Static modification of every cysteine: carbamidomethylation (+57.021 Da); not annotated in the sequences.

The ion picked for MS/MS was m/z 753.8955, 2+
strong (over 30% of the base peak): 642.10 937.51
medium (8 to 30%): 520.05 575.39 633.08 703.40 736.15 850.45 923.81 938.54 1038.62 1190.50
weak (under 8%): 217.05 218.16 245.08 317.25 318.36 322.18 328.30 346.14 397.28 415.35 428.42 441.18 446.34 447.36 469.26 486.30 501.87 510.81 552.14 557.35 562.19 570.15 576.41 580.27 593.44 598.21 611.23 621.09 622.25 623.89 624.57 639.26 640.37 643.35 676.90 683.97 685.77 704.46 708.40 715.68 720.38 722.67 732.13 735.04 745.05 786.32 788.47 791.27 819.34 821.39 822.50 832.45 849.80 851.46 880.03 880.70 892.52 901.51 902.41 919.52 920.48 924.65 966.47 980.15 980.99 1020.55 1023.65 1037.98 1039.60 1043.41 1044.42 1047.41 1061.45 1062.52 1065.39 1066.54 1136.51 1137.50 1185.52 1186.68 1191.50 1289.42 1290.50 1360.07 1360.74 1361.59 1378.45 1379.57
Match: (pyro)-QLPFTSFKEEVAK
Certainty: 99%
Modified residues: cyclisation to pyroglutamate on the N-terminus
Share of listed intensity explained: 67%
Bonds covered: 10 of 12
Measured neutral mass: 1505.776 Da
Stretches of unproven order: Q1-L2, V11-A12
Assigned peaks: y11²⁺ = 642.10 | y8 = 937.51 | y11-H2O²⁺ = 633.08 | y9 = 1038.62 | y7 = 850.45 | y6 = 703.40 | b10 = 1190.50 | y9²⁺ = 520.05 | y8+i = 938.54 | y5 = 575.39 | prec-H2O²⁺ = 745.05 | b10+i = 1191.50 | y7+i = 851.46 | y6+i = 704.46 | b9 = 1061.45 | y9+i = 1039.60 | b5 = 570.15 | y4 = 446.34 | y10 = 1185.52 | b6-H2O = 639.26 | y5-H2O = 557.35 | y3 = 317.25 | b4 = 469.26 | y10+i = 1186.68 | b3 = 322.18 | y8-H2O = 919.52 | y10²⁺ = 593.44 | b9-H2O = 1043.41 | y5+i = 576.41 | b12 = 1360.74 | b9+i = 1062.52 | a4 = 441.18 | b5-H2O = 552.14 | b12+i = 1361.59 | y4+i = 447.36

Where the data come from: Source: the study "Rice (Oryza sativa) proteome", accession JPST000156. Sample source (organism): Oryza sativa. Shotgun proteogenomics of undifferentiated cultured rice cells to build a proteome database that maps peptides to the rice genome and finds novel gene features. Tryptic digests were analysed unfractionated or after strong cation exchange or isoelectric focusing fractionation. Tryptic digests of cultured rice cell proteins, optionally fractionated by SCX or IEF; nanoLC-MS/MS on an LTQ Orbitrap hybrid ion trap-orbitrap. Recorded for this sample: material: undifferentiated cultured cells; extract: tryptic digest. Cleaved with trypsin. Which instrument? LTQ Orbitrap. Expect fragment mass errors of up to 0.5 m/z.